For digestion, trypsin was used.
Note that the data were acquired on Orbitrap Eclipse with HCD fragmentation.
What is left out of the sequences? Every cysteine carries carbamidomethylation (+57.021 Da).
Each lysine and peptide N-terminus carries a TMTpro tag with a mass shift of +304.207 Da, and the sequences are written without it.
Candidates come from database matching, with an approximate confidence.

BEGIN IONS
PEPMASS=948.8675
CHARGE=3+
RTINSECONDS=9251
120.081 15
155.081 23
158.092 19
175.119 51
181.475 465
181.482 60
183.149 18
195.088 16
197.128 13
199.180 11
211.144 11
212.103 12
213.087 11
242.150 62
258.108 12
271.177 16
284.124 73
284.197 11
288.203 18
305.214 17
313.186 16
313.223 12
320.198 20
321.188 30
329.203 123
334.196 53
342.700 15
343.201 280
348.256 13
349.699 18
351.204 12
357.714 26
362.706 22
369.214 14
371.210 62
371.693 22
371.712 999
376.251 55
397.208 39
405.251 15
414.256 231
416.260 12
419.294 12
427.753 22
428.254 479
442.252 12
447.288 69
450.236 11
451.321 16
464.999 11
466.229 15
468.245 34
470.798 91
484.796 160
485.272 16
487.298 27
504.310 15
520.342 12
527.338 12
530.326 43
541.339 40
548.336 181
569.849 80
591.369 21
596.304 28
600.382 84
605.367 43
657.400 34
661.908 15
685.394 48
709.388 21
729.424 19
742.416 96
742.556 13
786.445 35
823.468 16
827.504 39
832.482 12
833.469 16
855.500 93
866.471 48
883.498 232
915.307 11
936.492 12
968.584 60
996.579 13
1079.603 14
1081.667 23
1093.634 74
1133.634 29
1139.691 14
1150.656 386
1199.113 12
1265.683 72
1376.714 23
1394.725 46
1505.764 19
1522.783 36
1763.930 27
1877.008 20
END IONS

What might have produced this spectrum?
1. AATHGLILGALQEDGPLPGELAQLR	99%

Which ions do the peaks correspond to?
b5 2+ = 371.712, b6 2+ = 428.254, y11 = 1150.656, b4 2+ = 343.201, y8 = 883.498, b3 = 548.336, b7 2+ = 484.796, b5 = 742.416, b6 = 855.500, y5 = 600.382, b9 2+ = 569.849, y10 = 1093.634, int. PGE = 284.124, y12 = 1265.683, b2 = 447.288, int. LQ = 242.150, b7 = 968.584, b1 = 376.251, b4-H2O 2+ = 334.196, y1 = 175.119, b4 = 685.394, y8-NH3 = 866.471, y13 = 1394.725, b10 2+ = 605.367, b3-H2O = 530.326, b8 2+ = 541.339, int. LPGE = 397.208, a6 = 827.504, y14 = 1522.783, y7 = 786.445, int. PGELA = 468.245, a4 = 657.400, y11-NH3 = 1133.634, int. PGELAQ = 596.304, y4 = 487.298, y17 = 1763.930, b8 = 1081.667, int. GP = 155.081, y13-H2O = 1376.714, b5-H2O 2+ = 362.706, y18 = 1877.008, y1-NH3 = 158.092, y14-NH3 = 1505.764, y6 = 729.424, int. PL-CO = 183.149, y2 = 288.203, whole tag = 305.214, int. HG = 195.088, y2-NH3 = 271.177, int. ALQ = 313.186, b11 2+ = 661.908, y9 = 996.579, a1 = 348.256, a2 = 419.294, int. QE = 258.108, y8 2+ = 442.252, y3 = 416.260, a3 = 520.342, int. PL = 211.144, int. GLI = 284.197